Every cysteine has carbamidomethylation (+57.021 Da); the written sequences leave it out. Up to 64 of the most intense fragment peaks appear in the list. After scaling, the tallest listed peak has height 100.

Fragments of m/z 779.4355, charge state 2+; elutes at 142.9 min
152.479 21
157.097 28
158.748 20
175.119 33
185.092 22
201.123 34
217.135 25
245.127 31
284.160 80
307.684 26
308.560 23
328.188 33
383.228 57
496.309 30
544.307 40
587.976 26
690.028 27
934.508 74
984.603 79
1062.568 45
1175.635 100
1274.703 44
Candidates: {"SPVVLQSILSLMDR": 0.90}
PTMs: none; Formula: C68H120N18O21S; Calculated mass: 1556.8596 Da; Cleavages seen: 6 of 13; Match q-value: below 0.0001; Observed mass: 1556.856 Da; Stretches of unproven order: S1-P2, S7-D13
Fragment matches: y10 at 1175.64; b3 at 284.16; y8 at 934.51; b4 at 383.23; y9 at 1062.57; y11 at 1274.70; internal SI at 201.12; y1 at 175.12; b5 at 496.31; a2 at 157.10; b2 at 185.09

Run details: Species of origin: Homo sapiens. Conditions of this sample: material: retinal pigment epithelium, organelle-enriched fraction; clinical group: no AMD (Minnesota Grading System stage 1). enzyme=trypsin. Data were collected on Orbitrap Fusion Lumos.